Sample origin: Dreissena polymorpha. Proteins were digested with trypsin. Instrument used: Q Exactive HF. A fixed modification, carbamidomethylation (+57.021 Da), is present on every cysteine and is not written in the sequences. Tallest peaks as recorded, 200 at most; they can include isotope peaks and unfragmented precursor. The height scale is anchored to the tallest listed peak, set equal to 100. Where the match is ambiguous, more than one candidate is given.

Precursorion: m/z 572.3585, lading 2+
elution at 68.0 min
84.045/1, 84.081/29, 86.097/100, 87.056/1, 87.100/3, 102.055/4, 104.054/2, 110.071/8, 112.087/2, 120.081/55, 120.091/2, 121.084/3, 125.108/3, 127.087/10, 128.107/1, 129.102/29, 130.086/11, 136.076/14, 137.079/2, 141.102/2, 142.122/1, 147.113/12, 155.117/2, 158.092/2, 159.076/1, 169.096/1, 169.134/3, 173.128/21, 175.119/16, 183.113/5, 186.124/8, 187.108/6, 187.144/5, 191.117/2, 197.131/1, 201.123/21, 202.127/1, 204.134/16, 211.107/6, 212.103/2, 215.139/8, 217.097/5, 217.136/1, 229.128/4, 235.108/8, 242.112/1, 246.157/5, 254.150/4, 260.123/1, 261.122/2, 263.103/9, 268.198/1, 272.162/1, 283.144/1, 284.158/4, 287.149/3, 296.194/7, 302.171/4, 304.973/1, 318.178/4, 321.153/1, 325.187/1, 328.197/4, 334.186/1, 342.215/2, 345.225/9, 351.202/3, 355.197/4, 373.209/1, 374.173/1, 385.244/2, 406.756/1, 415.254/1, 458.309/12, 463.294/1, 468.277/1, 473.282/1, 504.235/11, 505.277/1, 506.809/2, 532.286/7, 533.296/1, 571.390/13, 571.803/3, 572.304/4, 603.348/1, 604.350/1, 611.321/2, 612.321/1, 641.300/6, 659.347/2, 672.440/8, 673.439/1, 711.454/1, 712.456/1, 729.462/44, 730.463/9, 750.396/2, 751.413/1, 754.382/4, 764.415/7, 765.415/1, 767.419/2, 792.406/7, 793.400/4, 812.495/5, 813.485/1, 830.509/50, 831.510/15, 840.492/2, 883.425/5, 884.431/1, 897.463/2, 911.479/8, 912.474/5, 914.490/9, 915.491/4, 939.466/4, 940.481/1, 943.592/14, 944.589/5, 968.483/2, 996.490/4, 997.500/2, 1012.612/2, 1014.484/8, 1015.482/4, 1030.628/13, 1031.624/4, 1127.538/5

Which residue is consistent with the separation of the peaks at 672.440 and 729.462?
The spacing of 57.022 matches glycine (G), whose residue mass is 57.021.

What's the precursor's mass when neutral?
A neutral mass of 1142.702 Da follows from (m/z − 1.00728) × 2.

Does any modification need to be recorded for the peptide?
Nope.

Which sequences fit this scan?
LSLTGTLIVAR - near certain

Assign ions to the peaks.
immonium L/I at 86.10; immonium L/I M+1 at 87.10; immonium R-NH3 at 112.09; y1-NH3 at 158.09; internal-TG at 159.08; a2 at 173.13; y1 at 175.12; b2-H2O at 183.11; internal-LT-CO at 187.14; internal-LT-H2O at 197.13; b2 at 201.12; b2 M+1 at 202.13; internal-LT at 215.14; y2-NH3 at 229.13; internal-TGT-H2O at 242.11; y2 at 246.16; internal-LTG-H2O at 254.15; internal-TGT at 260.12; internal-LTG at 272.16; b3-H2O at 296.19; internal-SLT at 302.17; y3-NH3 at 328.20; y3 at 345.23; internal-LTGT at 373.21; internal-GTLI at 385.24; y8-H2O++ at 406.76; b4 at 415.25; y4 at 458.31; y9-H2O++ at 463.29; y10-H2O++ at 506.81; y6 at 672.44; y6 M+1 at 673.44; y7-H2O at 711.45; y7 at 729.46; y7 M+1 at 730.46; y8-H2O at 812.50; y8-NH3 at 813.49; y8 at 830.51; y8 M+1 at 831.51; y9 at 943.59; y9 M+1 at 944.59; y10-H2O at 1012.61; y10 at 1030.63; y10 M+1 at 1031.62

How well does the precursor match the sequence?
The calculated m/z is 572.3584, so the error is +0.1 ppm.

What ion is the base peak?
It is immonium L/I at m/z 86.097: the immonium ion of leucine or isoleucine.